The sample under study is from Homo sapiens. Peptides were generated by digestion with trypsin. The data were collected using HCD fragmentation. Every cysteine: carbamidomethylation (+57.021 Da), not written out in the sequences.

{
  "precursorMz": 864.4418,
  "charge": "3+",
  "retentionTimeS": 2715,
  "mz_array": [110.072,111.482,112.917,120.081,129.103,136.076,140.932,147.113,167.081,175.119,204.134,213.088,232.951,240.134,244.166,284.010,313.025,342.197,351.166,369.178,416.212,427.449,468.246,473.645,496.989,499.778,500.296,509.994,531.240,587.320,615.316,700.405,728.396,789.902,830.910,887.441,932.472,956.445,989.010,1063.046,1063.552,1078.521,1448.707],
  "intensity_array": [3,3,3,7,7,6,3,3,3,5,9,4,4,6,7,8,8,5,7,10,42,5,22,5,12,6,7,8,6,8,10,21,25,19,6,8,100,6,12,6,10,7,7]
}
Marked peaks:
* 110.072 = immonium H
* 120.081 = immonium F
* 129.103 = y_1-18
* 147.113 = y_1
* 204.134 = y_2
* 213.088 = internal DP
* 240.134 = b_2
* 351.166 = b_3-18
* 369.178 = b_3
* 416.212 = y_4
* 468.246 = b_4
* 531.240 = y_5
* 587.320 = a_5
* 615.316 = b_5
* 700.405 = a_6
* 728.396 = b_6
* 789.902 = y_15(2+)
* 887.441 = y_8
* 932.472 = y_18(2+)
* 989.010 = y_19(2+)
Top hit: (-17.03)-QKEVFLPSTPGLGMHVEVKDPDGK (0.90)
Molecular formula: C116H183N29O36S
Monoisotopic mass: 2590.3101 Da
Precursor error: -2.5 ppm
From protein: Transmembrane emp24 domain-containing protein 4 (TMED4, Q7Z7H5)
Position in protein: 64-87
Observed mass: 2590.304 Da
Order not fixed by the main ion series: Q1-K2, P7-T9, P10-V16, E17-K19, P21-D22